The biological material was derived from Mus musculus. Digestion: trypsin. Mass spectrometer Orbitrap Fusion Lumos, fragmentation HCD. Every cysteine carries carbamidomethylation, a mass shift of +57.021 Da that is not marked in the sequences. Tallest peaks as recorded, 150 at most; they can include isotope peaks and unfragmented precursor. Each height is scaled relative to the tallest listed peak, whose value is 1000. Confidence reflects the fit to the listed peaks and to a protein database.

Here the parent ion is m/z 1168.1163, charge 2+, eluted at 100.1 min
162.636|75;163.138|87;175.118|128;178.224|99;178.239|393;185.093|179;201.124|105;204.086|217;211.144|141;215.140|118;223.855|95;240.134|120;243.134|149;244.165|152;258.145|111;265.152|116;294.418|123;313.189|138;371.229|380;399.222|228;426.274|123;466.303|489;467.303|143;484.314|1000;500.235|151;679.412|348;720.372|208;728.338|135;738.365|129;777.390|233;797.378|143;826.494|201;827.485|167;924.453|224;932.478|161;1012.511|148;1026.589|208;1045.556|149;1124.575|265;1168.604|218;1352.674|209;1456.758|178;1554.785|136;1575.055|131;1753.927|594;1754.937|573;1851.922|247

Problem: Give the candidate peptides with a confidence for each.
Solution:
1. IEKLPSISDLDSIFGPVLS(+79.97)PK (firm)

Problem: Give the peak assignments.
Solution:
ion	m/z
y2	244.17
y6	720.37
y7	777.39
y8	924.45
y10	1124.58
y17	1851.92
b2	243.13
b3	371.23
b4	484.31
y3-H3PO4	313.19
y4-H3PO4	426.27
y7-H3PO4	679.41
y10-H3PO4	1026.59
y14-H3PO4	1456.76
y17-H3PO4	1753.93
b4-H2O	466.30
a2	215.14
internal-PS	185.09
internal-SI	201.12
internal-LP	211.14
internal-EK-H2O	240.13
internal-EK	258.15
internal-PSISD	500.24
b4-H2O M+1	467.30
y17-H3PO4 M+1	1754.94

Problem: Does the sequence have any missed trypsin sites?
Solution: Cleavage was missed after K3, for a total of 1.

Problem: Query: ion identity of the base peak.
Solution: The m/z 484.314 peak is b4, meaning the first 4 residues (IEKL), charge 1+.

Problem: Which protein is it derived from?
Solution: SH3-containing GRB2-like protein 3-interacting protein 1 (Sgip1, Q8VD37), residues 282 to 302.